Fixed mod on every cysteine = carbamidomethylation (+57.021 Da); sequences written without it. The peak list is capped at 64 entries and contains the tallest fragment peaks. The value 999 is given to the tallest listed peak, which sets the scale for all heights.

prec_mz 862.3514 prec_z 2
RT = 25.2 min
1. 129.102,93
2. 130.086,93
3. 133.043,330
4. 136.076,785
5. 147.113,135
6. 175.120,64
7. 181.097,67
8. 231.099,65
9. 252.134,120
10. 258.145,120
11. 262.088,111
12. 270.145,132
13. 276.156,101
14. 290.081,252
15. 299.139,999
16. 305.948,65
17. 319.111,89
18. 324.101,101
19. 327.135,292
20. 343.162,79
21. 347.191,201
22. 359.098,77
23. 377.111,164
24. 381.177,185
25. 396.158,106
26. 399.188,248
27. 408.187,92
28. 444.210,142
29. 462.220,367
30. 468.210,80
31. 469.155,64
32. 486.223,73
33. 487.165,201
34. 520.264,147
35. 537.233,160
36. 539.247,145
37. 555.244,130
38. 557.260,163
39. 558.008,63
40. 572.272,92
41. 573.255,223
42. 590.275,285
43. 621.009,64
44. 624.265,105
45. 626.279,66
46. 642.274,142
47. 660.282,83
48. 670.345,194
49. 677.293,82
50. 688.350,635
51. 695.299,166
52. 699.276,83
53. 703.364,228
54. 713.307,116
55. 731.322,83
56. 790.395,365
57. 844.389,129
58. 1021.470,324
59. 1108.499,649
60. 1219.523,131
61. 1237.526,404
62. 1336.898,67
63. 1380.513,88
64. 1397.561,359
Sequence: YYCESCASLQDAEK [0.99]
Molecular formula: C71H106N18O28S2
Error: +1.0 ppm
Precursor neutral mass: 1722.688 Da
Order not shown by the fragments: C6-A7
Fragment annotation: 129.102: y1-H2O, 130.086: y1-NH3, 133.043: C(cam) immonium, 136.076: Y immonium, 147.113: y1, 258.145: y2-H2O, 276.156: y2, 290.081: int(CE), 299.139: a2, 324.101: int(YC), 327.135: b2, 347.191: y3, 377.111: int(CES), 444.210: y4-H2O, 462.220: y4, 469.155: b3-H2O, 487.165: b3, 572.272: y5-H2O, 573.255: y5-NH3, 590.275: y5, 699.276: y12++, 703.364: y6, 790.395: y7, 844.389: y8-NH3, 1021.470: y9, 1108.499: y10, 1219.523: y11-H2O, 1237.526: y11, 1397.561: y12

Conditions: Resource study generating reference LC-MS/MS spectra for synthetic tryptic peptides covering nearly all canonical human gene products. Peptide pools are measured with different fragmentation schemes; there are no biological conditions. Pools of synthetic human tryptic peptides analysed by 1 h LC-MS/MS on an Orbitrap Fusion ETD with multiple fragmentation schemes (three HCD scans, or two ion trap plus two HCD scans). Conditions of this sample: run type: standard. Fragmentation: HCD. Source: synthetic peptides.